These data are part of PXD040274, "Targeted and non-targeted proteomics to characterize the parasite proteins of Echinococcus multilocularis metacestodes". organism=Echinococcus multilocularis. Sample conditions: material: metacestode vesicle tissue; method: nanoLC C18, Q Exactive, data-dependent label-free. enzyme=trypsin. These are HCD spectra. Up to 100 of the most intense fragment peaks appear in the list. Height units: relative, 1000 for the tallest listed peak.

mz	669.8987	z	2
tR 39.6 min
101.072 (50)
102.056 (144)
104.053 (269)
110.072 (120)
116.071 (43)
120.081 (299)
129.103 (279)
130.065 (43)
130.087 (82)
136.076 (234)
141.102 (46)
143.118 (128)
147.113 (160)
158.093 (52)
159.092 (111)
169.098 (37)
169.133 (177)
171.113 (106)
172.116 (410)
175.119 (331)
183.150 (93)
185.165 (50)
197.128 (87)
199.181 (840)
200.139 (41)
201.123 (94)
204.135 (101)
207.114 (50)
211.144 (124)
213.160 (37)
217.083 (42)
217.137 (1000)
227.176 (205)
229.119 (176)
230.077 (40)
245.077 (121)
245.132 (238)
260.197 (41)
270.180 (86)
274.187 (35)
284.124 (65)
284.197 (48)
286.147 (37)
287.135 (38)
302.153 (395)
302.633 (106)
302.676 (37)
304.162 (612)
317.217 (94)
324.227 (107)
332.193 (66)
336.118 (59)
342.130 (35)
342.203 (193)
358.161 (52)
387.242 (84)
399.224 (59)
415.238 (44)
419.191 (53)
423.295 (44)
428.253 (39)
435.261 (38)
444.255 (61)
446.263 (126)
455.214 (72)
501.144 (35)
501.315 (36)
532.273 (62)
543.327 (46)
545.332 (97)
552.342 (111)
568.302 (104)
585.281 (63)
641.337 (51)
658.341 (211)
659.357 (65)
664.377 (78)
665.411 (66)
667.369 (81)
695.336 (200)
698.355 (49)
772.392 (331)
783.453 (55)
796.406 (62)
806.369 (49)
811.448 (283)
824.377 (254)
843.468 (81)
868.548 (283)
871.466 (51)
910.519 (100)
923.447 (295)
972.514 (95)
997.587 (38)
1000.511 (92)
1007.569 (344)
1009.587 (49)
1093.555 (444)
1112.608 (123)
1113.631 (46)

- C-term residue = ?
  Lysine (K)

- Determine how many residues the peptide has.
  Peptide length = 12 residues.

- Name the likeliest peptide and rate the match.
  LIDEPLLVEIGK
Conf.: near certain
Competing matches: none found

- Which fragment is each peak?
  147.113 is y1; 204.135 is y2; 317.217 is y3; 446.263 is y4; 545.332 is y5; 868.548 is y8; 997.587 is y9; 1112.608 is y10; 227.176 is b2; 342.203 is b3; 568.302 is b5; 129.103 is y1-H2O; 130.087 is y1-NH3; 428.253 is y4-H2O; 199.181 is a2; 102.056 is imm E

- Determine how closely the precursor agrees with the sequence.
  From the calculated m/z, 669.8976, an error of +1.7 ppm follows.

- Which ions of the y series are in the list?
  y1, y2, y3, y4, y5, y8, y9 and y10.